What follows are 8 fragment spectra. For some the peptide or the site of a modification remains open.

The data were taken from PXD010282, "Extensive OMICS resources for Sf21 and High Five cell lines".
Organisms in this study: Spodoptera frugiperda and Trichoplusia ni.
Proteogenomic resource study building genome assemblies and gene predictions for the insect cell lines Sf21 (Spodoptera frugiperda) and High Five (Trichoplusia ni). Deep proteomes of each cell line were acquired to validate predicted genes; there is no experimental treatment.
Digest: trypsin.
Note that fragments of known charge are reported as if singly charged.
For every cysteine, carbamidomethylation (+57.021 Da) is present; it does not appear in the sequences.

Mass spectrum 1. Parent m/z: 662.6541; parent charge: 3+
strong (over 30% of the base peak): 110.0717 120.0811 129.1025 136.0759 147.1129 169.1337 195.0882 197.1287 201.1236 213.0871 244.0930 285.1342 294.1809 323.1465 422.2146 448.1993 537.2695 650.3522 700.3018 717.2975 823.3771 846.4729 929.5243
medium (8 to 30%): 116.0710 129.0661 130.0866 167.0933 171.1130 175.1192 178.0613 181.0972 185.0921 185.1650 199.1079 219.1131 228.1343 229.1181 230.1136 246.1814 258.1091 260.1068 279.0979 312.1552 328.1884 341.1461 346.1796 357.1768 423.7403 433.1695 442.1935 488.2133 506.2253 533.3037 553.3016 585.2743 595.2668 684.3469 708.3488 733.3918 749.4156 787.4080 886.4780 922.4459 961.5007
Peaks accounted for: {"147.11": "y1", "246.18": "y2", "733.39": "y6", "929.52": "y8", "285.13": "b2", "448.20": "b3", "717.30": "b6", "129.10": "y1-H2O", "130.09": "y1-NH3", "328.19": "internal LDV", "341.15": "internal PDQ", "357.18": "internal QLD", "433.17": "internal YGPD", "537.27": "internal PDQPV", "110.07": "Imm-H", "120.08": "Imm-F", "136.08": "Imm-Y"}
Shortlist:
1. FHYGPDPDQPVMQLDVK: 90%
Modified residues: none; Order taken from the database: F1-H2, G4-D6, P7-Q9, P10-V11, M12-D15

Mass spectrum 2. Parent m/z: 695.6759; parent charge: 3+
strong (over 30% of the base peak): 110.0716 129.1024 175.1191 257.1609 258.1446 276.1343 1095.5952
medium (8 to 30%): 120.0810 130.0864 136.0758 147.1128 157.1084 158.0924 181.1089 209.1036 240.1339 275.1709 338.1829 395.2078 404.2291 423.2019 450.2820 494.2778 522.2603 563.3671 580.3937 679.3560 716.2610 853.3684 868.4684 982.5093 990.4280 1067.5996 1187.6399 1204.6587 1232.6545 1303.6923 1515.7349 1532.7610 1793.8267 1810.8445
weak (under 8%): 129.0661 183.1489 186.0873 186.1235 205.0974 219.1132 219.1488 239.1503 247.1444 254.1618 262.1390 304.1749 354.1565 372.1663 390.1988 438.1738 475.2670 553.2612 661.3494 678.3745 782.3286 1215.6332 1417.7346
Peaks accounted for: {"147.11": "y1", "275.17": "y2", "390.20": "y3", "553.26": "y4", "782.33": "y6", "853.37": "y7", "990.43": "y8", "254.16": "b2", "450.28": "b4", "563.37": "b5", "868.47": "b7", "982.51": "b8", "1095.60": "b9", "1232.65": "b10", "1303.69": "b11", "1417.73": "b12", "1532.76": "b13", "1810.84": "b15", "129.10": "y1-H2O", "130.09": "y1-NH3", "257.16": "y2-H2O", "258.14": "y2-NH3", "1215.63": "b10-NH3", "1515.73": "b13-NH3", "1793.83": "b15-NH3", "1067.60": "a9", "1204.66": "a10", "158.09": "internal AN-CO", "181.11": "internal HA-CO", "186.09": "internal AN", "209.10": "internal HA", "438.17": "internal HAND", "110.07": "Imm-H", "136.08": "Imm-Y"}
Shortlist:
1. RPPVIW[+3.9949]DNLHANDYDQK: 85%
Modified residues: oxidation to kynurenine on W6; Order taken from the database: R1-P2, P3-V4, W6-D7

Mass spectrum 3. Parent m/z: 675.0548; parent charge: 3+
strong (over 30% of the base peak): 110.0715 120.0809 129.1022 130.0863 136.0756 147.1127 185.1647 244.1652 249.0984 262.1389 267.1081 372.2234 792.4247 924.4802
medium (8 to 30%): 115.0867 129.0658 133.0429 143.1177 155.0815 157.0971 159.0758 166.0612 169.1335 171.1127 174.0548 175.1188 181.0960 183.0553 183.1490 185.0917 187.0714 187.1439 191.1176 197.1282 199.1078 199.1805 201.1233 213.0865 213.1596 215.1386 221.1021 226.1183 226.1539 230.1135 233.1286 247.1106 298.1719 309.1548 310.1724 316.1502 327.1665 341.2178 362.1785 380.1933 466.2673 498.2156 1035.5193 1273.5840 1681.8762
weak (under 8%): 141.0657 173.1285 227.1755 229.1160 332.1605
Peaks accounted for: {"147.11": "y1", "262.14": "y2", "267.11": "b2", "380.19": "b3", "129.10": "y1-H2O", "130.09": "y1-NH3", "249.10": "b2-H2O", "362.18": "b3-H2O", "341.22": "internal QVL", "110.07": "Imm-H", "136.08": "Imm-Y"}
Shortlist:
1. EHLLEYRPLIGQVLVDK via the M+1 peak: 50%

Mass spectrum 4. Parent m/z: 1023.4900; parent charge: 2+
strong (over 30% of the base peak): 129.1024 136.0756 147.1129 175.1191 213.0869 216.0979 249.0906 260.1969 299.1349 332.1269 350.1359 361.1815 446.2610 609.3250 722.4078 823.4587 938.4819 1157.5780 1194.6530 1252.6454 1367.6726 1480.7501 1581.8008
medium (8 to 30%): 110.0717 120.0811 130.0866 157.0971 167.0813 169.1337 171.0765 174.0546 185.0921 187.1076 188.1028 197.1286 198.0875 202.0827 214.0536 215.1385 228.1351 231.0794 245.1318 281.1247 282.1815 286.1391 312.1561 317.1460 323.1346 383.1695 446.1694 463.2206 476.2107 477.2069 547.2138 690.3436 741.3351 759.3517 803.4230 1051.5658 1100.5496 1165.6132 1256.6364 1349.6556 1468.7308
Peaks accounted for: {"147.11": "y1", "260.20": "y2", "446.26": "y4", "609.33": "y5", "722.41": "y6", "823.46": "y7", "938.48": "y8", "1051.57": "y9", "1165.61": "y10", "1252.65": "y11", "1367.67": "y12", "1480.75": "y13", "1581.80": "y14", "216.10": "b2", "317.15": "b3", "129.10": "y1-H2O", "130.09": "y1-NH3", "1349.66": "y12-H2O", "198.09": "b2-H2O", "299.13": "b3-H2O", "446.17": "b4-H2O", "547.21": "b5-H2O", "188.10": "a2", "197.13": "internal TL-H2O", "202.08": "internal SN", "215.14": "internal TL", "228.14": "internal NI", "231.08": "internal TM[+15.9949]-H2O", "249.09": "internal TM[+15.9949]", "332.13": "internal TTM[+15.9949]-H2O", "350.14": "internal TTM[+15.9949]", "463.22": "internal TM[+15.9949]TL", "136.08": "Imm-Y"}
Shortlist:
1. NTTM[+15.9949]TLDSNIDTLYGEIK via the M+1 peak: 99%
Modified residues: oxidation on M4; Order taken from the database: N1-T2, G15-E16

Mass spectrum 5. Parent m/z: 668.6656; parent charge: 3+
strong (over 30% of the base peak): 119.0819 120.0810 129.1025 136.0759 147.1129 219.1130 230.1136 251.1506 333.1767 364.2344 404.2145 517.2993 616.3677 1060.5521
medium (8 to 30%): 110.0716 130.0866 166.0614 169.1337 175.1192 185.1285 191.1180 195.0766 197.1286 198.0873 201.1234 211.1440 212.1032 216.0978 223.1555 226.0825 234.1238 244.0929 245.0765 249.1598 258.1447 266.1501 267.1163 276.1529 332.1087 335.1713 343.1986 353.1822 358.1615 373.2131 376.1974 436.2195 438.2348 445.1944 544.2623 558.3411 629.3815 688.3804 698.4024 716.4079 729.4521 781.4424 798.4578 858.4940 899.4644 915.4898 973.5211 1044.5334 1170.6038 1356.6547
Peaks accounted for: {"147.11": "y1", "438.23": "y3", "688.38": "y5", "1356.65": "y11", "230.11": "b2", "343.20": "b3", "129.10": "y1-H2O", "130.09": "y1-NH3", "258.14": "y2-NH3", "899.46": "y7-NH3", "212.10": "b2-H2O", "110.07": "Imm-H", "120.08": "Imm-F", "136.08": "Imm-Y"}
Shortlist:
1. TQIAFSPNNN[+0.9840]EVHIYQK: 25%
2. TQIAFSPN[+0.9840]NNEVHIYQK: 25%
3. TQIAFSPNN[+0.9840]NEVHIYQK: 25%
The peaks do not settle the modification site.

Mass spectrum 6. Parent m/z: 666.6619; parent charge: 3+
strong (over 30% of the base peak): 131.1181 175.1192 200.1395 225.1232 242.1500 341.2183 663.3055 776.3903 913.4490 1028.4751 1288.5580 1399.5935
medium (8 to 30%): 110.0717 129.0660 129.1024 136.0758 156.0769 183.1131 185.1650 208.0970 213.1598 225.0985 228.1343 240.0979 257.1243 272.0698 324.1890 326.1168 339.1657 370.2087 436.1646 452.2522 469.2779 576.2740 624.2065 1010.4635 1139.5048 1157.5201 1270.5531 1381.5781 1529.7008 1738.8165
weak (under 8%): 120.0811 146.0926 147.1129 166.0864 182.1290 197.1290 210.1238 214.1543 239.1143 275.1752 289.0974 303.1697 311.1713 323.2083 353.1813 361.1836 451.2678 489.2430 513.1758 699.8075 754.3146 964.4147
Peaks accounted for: {"175.12": "y1", "361.18": "y3", "489.24": "y4", "576.27": "y5", "663.31": "y6", "776.39": "y7", "913.45": "y8", "1028.48": "y9", "1157.52": "y10", "1288.56": "y11", "1529.70": "y13", "242.15": "b2", "370.21": "b3", "469.28": "b4", "1010.46": "y9-H2O", "1139.50": "y10-H2O", "1270.55": "y11-H2O", "1399.59": "y12-NH3", "699.81": "y12-H2O^2", "1738.82": "y15-H2O", "225.12": "b2-NH3", "353.18": "b3-NH3", "451.27": "b4-H2O", "452.25": "b4-NH3", "214.15": "a2", "185.17": "internal VL-CO", "200.14": "internal QV-CO", "213.16": "internal VL", "228.13": "internal QV", "257.12": "internal QQ", "341.22": "internal QVL", "513.18": "internal MEN[+0.9840]H", "110.07": "Imm-H"}
Shortlist:
1. LQQVLQMEN[+0.9840]HISSQADR: 99%
Modified residues: deamidation on N9; Order taken from the database: L1-Q2, L5-Q6, A15-D16

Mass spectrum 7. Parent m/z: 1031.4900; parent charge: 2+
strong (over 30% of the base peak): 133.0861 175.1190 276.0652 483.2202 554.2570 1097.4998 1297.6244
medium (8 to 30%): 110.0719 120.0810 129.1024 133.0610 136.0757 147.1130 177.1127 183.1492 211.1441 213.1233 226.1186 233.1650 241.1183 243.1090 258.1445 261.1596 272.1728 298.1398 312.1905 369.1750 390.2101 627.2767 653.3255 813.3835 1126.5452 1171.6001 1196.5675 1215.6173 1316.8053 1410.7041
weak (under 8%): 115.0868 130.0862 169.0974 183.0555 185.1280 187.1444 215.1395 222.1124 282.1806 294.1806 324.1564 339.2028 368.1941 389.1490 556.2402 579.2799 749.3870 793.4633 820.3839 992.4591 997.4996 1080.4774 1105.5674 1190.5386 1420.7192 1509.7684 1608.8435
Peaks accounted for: {"147.11": "y1", "579.28": "y5", "813.38": "y7", "1190.54": "y10", "276.07": "b2", "389.15": "b3", "129.10": "y1-H2O", "130.09": "y1-NH3", "749.39": "y7-CH4SO", "997.50": "y9-CH4SO", "1126.55": "y10-CH4SO", "120.08": "Imm-F"}
Shortlist:
1. DCLPLTGIETFSFGM[+15.9949]EVK via the M+2 peak: 65%

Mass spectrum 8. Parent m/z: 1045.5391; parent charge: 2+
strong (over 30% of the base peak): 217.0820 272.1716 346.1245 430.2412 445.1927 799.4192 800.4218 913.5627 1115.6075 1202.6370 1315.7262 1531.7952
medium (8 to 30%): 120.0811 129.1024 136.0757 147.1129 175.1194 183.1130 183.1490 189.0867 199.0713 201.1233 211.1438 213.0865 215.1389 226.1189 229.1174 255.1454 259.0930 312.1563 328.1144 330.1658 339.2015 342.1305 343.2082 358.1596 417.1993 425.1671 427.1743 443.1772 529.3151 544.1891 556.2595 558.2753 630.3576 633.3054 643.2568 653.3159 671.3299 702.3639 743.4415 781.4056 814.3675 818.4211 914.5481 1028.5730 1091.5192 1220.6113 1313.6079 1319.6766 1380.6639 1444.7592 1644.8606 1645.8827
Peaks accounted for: {"175.12": "y1", "272.17": "y2", "343.21": "y3", "430.24": "y4", "630.36": "y6", "743.44": "y7", "1028.57": "y10", "1115.61": "y11", "1202.64": "y12", "1315.73": "y13", "1444.76": "y14", "1531.80": "y15", "217.08": "b2", "346.12": "b3", "445.19": "b4", "558.28": "b5", "255.15": "y2-NH3", "199.07": "b2-H2O", "328.11": "b3-H2O", "189.09": "a2", "417.20": "a4", "183.11": "internal IS-H2O", "201.12": "internal IS", "215.14": "internal LT", "229.12": "internal EV", "259.09": "internal EE", "312.16": "internal ISE-H2O", "330.17": "internal ISE", "358.16": "internal EEV"}
Shortlist:
1. SEEVISELSSDGILTVSAPR via the M+1 peak: 99%
Modified residues: none; Order taken from the database: S1-E2, D11-I13, T15-V16